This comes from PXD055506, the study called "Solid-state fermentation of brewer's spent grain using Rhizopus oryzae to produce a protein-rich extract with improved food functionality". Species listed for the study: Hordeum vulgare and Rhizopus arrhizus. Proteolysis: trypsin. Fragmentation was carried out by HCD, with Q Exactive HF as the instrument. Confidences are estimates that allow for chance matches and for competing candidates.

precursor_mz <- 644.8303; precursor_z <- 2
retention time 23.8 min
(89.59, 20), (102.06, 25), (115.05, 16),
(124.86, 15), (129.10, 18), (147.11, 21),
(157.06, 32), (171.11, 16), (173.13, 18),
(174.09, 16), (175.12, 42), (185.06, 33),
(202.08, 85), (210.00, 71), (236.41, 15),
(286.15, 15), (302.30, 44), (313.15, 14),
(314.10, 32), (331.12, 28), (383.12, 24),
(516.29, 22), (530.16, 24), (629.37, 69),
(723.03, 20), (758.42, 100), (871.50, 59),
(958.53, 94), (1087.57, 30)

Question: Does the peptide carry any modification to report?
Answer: No reportable modification.

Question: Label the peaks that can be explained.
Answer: 102.06 (E immonium); 174.09 (a2); 175.12 (y1); 185.06 (b2-NH3); 202.08 (b2); 286.15 (y2-NH3); 314.10 (b3-NH3); 331.12 (b3); 516.29 (y4); 629.37 (y5); 758.42 (y6); 871.50 (y7); 958.53 (y8); 1087.57 (y9)

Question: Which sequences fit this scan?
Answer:
#1 SNESLELNVQR: 99%

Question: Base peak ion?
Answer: m/z 758.42 is due to y6, that is, the last 6 residues (ELNVQR), charge 1+.

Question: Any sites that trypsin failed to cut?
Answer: None.

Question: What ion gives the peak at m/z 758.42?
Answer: m/z 758.42 = y6; the last 6 residues (ELNVQR), charge 1+.

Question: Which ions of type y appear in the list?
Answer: y1, y4, y5, y6, y7, y8 and y9.